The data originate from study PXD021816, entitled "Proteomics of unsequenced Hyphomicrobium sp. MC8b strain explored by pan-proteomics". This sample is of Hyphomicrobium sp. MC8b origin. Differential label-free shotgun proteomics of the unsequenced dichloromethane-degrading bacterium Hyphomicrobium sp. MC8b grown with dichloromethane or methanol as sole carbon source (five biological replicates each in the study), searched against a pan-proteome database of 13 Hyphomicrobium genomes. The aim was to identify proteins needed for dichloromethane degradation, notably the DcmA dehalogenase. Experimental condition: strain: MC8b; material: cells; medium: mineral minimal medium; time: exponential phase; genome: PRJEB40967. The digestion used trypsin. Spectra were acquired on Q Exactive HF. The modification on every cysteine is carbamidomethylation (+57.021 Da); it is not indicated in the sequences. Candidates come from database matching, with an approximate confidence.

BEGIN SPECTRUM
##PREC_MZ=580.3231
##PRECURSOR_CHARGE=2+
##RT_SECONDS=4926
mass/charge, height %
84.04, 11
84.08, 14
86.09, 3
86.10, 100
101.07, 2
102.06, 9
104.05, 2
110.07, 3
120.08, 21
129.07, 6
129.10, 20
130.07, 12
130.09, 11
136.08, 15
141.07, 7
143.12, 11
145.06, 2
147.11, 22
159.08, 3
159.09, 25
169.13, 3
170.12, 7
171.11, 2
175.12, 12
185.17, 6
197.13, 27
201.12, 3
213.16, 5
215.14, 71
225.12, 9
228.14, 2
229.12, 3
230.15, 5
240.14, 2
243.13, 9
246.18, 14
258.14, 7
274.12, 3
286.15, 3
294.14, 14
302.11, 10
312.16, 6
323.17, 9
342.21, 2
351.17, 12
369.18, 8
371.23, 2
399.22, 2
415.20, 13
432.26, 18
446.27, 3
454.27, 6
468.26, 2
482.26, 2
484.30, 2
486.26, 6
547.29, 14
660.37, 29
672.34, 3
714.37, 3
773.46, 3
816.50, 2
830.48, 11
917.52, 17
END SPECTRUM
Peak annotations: 147.11 -> y(1) | 246.18 -> y(2) | 432.26 -> y(3) | 547.29 -> y(4) | 660.37 -> y(5) | 773.46 -> y(6) | 830.48 -> y(7) | 917.52 -> y(8) | 243.13 -> b(2) | 129.10 -> y(1)-H2O | 130.09 -> y(1)-NH3 | 225.12 -> b(2)-H2O | 312.16 -> b(3)-H2O | 369.18 -> b(4)-H2O | 482.26 -> b(5)-H2O | 102.06 -> a(1) | 215.14 -> a(2) | 143.12 -> int. GI-CO | 145.06 -> int. SG | 171.11 -> int. GI | 201.12 -> int. LS | 229.12 -> int. LD | 240.14 -> int. LSG-H2O | 258.14 -> int. LSG | 274.12 -> int. DW-CO | 286.15 -> int. WV | 302.11 -> int. DW | 342.21 -> int. ILD | 371.23 -> int. LSGI | 399.22 -> int. GILD | 415.20 -> int. LDW | 84.04 -> E-H2O immonium | 84.08 -> K-NH3 immonium | 86.10 -> L/I immonium | 159.09 -> W immonium
Assignment: ELSGILDWVK
Match confidence: almost certain
Molecular formula: C54H86N12O16
Calculated mass: 1158.6285 Da
Precursor mass error: +2.7 ppm
Share of listed intensity explained: 70%
From protein: Aspartyl/glutamyl-tRNA(Asn/Gln) amidotransferase subunit C (gatC, N0B595)
Order not shown by the fragments: E1-L2